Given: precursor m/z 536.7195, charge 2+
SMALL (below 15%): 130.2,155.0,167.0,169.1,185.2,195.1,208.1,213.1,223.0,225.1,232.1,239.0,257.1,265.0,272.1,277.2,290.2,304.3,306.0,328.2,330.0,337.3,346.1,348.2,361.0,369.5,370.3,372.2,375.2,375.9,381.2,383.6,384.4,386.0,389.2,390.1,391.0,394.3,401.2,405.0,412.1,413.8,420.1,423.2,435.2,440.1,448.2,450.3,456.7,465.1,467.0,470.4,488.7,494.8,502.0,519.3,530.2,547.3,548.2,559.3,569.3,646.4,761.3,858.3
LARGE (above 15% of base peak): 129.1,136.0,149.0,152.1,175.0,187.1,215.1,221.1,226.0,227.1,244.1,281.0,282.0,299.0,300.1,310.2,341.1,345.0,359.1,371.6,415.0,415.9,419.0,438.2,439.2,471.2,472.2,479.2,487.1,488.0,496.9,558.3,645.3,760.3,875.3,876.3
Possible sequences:
* VDDSSGS(ph)IGR | leaning
* VDDSS(ph)GSIGR | doubtful
* VDDS(ph)SGSIGR | doubtful
The doubt is over which residue is modified.
From protein: Glycine--tRNA ligase (Gars1, Q9CZD3); Protein positions: 637-646; Taxon: Mus musculus; Observed mass: 1071.424 Da
Peak labels under the best match: 175.0 [y_1] | 232.1 [y_2] | 345.0 [y_3] | 569.3 [y_5] | 858.3 [y_8] | 215.1 [b_2] | 330.0 [b_3] | 471.2 [y_5-H3PO4] | 558.3 [y_6-H3PO4] | 645.3 [y_7-H3PO4] | 760.3 [y_8-H3PO4] | 875.3 [y_9-H3PO4] | 187.1 [a_2] | 389.2 [a_4] | 646.4 [y_7-H3PO4 isotope] | 761.3 [y_8-H3PO4 isotope] | 876.3 [y_9-H3PO4 isotope]

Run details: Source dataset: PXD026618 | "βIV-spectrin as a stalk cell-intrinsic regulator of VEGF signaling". Origin (species): Mus musculus. Sample details: material: endothelial cells; extract: phosphopeptide enrichment, TiO2. Instrument for these spectra: Orbitrap Fusion Lumos. Low-resolution MS/MS; allow 0.5 m/z on fragment masses.